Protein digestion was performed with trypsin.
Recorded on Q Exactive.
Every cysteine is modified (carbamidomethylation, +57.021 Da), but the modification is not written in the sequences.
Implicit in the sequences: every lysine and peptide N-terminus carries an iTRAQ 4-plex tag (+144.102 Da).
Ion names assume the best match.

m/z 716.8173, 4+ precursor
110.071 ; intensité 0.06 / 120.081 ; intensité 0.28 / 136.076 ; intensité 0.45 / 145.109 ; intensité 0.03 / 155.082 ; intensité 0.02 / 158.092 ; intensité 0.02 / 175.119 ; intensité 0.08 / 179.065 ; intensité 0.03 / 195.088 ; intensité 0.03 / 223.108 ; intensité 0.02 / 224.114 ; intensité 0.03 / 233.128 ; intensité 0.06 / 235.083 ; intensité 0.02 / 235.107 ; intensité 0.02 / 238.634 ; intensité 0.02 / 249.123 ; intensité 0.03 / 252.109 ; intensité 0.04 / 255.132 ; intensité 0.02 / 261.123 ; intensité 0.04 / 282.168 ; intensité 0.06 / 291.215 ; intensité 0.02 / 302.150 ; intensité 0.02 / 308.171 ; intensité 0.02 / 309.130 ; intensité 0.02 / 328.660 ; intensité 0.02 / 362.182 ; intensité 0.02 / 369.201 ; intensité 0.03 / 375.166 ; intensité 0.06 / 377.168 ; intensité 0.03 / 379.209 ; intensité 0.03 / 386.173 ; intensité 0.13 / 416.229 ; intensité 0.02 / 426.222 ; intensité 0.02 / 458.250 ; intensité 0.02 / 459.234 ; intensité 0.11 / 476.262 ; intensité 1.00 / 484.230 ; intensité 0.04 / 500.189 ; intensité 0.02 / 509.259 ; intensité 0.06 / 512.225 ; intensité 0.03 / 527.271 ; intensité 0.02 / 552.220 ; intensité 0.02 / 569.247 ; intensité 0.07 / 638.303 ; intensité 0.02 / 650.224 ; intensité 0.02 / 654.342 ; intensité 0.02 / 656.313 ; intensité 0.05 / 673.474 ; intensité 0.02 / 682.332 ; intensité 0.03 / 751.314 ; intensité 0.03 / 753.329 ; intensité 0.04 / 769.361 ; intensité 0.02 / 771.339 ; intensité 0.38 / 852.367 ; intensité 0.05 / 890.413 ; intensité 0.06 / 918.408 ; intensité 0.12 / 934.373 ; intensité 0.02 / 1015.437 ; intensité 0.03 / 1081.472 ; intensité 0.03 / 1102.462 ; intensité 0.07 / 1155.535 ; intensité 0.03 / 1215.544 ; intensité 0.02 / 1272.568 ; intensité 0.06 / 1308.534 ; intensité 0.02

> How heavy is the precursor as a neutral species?
2863.240 Da, which is the difference m/z − 1.00728 multiplied by 4.

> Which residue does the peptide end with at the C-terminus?
Arginine, symbol R.

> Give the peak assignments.
110.071 immonium H, 120.081 immonium F, 136.076 immonium Y, 145.109 whole tag, 155.082 int PG, 158.092 y1-NH3, 175.119 y1, 195.088 int HG, 224.114 int NH-CO, 233.128 int YP-CO, 238.634 y4 2+, 252.109 int NH, 255.132 b4-H2O 2+, 261.123 int YP, 282.168 b1, 302.150 int PGF, 308.171 int HGI, 309.130 int NHG, 328.660 b5 2+, 362.182 y3-NH3, 369.201 b2, 375.166 int PYN, 377.168 b6-H2O 2+, 379.209 y3, 386.173 b6 2+, 426.222 b3, 458.250 y4-H2O, 459.234 y4-NH3, 476.262 y4, 509.259 b4-H2O, 512.225 int PYNH, 527.271 b4, 569.247 int PYNHG, 638.303 b5-H2O, 656.313 b5, 682.332 int PYNHGI, 751.314 y6, 753.329 b6-H2O, 771.339 b6, 852.367 y7, 890.413 a7, 918.408 b7, 1015.437 y8, 1081.472 b8, 1102.462 y9, 1215.544 y10, 1272.568 y11

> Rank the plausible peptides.
1. HSGTEDFYPYNHGISYTCDPGFR (near certain)